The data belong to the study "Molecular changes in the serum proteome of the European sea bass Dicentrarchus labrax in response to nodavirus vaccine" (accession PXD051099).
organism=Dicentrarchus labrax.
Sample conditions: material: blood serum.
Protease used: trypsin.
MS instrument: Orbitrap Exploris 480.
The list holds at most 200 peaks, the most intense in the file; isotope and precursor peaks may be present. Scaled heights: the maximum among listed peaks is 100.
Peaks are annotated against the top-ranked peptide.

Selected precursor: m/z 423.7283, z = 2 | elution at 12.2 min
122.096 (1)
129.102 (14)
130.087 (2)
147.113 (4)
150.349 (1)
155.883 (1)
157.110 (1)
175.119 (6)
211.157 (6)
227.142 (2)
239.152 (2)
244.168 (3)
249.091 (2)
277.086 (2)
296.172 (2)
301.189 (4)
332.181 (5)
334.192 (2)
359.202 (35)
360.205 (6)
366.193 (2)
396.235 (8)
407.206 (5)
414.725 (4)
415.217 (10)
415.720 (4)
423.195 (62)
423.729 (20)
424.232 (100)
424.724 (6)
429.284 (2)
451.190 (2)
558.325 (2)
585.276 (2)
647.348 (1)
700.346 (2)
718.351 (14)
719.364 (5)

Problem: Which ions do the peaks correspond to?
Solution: 147.113 y1+ +K, 244.168 y2+ +P, 301.189 y3+ +G, 429.284 y4+ +K, 558.325 y5+ +E, 718.351 y6+ +C[Carbamidomethyl], 700.346 b6+, 129.102 y1-H2O+, 130.087 y1-NH3+, 227.142 y2-NH3+, 585.276 b5-H2O+, 414.725 parent-H2O++, 415.217 parent-NH3++, 423.729 parent++, 415.720 parent-NH3++ isotope

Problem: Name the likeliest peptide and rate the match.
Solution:
#1 KC[Carbamidomethyl]EKGPK (99%)

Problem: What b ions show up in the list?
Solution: b6.

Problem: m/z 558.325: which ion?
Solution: At m/z 558.325 the ion is y5+, which denotes the last 5 residues (EKGPK), charge 1+.